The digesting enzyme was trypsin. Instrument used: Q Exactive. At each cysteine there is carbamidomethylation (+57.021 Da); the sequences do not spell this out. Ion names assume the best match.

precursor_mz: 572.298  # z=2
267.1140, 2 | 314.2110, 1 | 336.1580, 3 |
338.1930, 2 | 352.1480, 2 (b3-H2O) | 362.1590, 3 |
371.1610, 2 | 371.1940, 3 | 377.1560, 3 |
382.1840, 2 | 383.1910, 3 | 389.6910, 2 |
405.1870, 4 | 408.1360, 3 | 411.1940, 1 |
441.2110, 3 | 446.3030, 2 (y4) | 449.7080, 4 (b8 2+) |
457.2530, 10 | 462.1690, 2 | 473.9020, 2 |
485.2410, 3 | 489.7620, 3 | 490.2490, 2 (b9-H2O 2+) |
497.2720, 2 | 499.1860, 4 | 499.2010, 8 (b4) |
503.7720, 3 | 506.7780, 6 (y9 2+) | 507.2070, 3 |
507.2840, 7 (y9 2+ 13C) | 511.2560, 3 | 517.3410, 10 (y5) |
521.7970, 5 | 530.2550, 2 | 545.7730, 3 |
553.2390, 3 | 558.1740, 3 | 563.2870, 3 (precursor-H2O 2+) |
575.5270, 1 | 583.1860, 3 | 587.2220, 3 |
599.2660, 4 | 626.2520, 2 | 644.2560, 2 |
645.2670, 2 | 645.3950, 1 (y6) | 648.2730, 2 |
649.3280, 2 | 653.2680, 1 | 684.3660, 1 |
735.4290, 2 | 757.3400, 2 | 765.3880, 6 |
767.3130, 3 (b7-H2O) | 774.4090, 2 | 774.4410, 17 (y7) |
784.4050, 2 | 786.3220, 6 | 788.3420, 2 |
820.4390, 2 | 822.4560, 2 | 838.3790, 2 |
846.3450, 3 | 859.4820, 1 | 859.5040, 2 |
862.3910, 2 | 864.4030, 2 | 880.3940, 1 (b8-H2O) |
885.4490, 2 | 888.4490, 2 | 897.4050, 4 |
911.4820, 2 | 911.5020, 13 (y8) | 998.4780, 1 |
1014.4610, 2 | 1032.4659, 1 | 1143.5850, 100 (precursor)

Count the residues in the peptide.
Its length is 10 residues.

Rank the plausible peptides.
MTHEQASLVK
How sure: very strong

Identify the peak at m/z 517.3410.
m/z: 517.3410 | Ion: y5 | Description: the last 5 residues (ASLVK), charge 1+

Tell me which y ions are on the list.
y4, y5, y6, y7, y8 and y9.

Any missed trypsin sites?
Zero.

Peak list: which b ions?
b4 and b8.